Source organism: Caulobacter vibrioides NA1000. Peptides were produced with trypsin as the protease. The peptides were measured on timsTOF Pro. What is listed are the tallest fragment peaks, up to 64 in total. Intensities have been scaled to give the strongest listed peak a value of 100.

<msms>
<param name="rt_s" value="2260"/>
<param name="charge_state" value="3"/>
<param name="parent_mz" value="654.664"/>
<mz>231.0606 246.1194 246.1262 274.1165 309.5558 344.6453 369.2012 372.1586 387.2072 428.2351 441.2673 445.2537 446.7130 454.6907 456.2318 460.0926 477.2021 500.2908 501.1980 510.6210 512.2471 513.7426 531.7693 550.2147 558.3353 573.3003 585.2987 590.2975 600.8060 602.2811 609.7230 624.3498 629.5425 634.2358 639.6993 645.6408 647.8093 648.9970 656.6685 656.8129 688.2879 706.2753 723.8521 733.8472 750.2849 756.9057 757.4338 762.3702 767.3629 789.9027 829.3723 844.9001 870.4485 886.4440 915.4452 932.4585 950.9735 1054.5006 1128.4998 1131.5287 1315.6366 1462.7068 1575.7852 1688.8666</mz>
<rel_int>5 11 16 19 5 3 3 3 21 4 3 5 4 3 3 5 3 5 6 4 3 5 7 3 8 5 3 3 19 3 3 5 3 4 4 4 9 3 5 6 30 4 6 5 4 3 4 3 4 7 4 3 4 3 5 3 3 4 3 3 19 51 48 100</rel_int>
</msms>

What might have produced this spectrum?
C[Carbamidomethyl]ILLFDGRDDQALAQAR
Probability correct: 0.99
Competing matches: none in contention

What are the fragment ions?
[(445.2537, "y4"), (558.3353, "y5 +L"), (757.4338, "y7 +QA"), (600.8060, "y11 2+"), (1315.6366, "y12 +D"), (1462.7068, "y13 +F"), (1575.7852, "y14 +L"), (1688.8666, "y15 +L"), (387.2072, "b3 +C[Carbamidomethyl]IL"), (500.2908, "b4 +L"), (369.2012, "b3-H2O"), (246.1262, "a2"), (648.9970, "precursor-NH3 3+"), (231.0606, "int(DD)")]

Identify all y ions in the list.
y4, y5, y7, y11, y12, y13, y14 and y15.

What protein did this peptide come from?
DNA polymerase III, chi subunit (CCNA_01764, A0A0H3C8Z4), residues 109 to 125.